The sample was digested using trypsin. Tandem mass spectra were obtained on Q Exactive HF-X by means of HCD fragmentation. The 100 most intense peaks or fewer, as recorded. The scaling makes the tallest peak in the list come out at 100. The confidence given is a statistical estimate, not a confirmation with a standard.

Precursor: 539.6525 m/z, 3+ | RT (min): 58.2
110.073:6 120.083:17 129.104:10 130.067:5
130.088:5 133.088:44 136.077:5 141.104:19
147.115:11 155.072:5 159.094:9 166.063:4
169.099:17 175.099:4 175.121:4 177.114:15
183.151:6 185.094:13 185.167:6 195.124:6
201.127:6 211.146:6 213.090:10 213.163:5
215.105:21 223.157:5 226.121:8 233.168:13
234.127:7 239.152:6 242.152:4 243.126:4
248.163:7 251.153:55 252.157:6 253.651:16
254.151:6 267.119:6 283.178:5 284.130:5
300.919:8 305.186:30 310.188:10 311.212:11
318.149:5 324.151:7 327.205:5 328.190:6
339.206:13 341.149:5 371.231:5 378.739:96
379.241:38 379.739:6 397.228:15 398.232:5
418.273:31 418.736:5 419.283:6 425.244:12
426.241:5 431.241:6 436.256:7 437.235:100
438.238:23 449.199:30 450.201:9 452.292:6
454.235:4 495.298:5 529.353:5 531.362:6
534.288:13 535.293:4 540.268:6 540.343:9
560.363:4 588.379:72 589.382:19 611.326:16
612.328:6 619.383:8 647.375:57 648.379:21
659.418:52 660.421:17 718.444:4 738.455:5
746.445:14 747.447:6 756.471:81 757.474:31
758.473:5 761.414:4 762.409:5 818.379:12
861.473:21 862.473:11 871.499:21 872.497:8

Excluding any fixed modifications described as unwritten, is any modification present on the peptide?
No, none to report.

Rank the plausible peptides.
LHWPLVDPAGIIGTK
Probability correct: 0.99

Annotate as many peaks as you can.
ion	m/z
immonium H	110.073
y1-H2O	129.104
y1-NH3	130.088
internal PA-CO	141.104
y1	147.115
immonium W	159.094
internal PA	169.099
internal PL-CO	183.151
internal DP-CO	185.094
internal LV-CO	185.167
y4-NH3 2+	201.127
internal PL	211.146
internal DP	213.090
internal LV	213.163
internal VD	215.105
a2	223.157
internal PAG	226.121
internal AGI	242.152
y2	248.163
b2	251.153
b2 13C	252.157
internal DPA	284.130
y3	305.186
internal HW	324.151
internal LVD	328.190
internal PAGI	339.206
internal DPAG	341.149
y8 2+	378.739
y8 2+ 13C	379.241
y8 2+ 13C2	379.739
internal WPL	397.228
internal WPL 13C	398.232
y4	418.273
internal PLVD	425.244
b7 2+	431.241
y9 2+	436.256
b3	437.235
b3 13C	438.238
internal PAGII	452.292
y5	531.362
b4	534.288
b4 13C	535.293
y6	588.379
y6 13C	589.382
a5	619.383
b5	647.375
b5 13C	648.379
y7	659.418
y7 13C	660.421
a6	718.444
y8-H2O	738.455
b6	746.445
b6 13C	747.447
y8	756.471
y8 13C	757.474
y8 13C2	758.473
b7	861.473
b7 13C	862.473
y9	871.499
y9 13C	872.497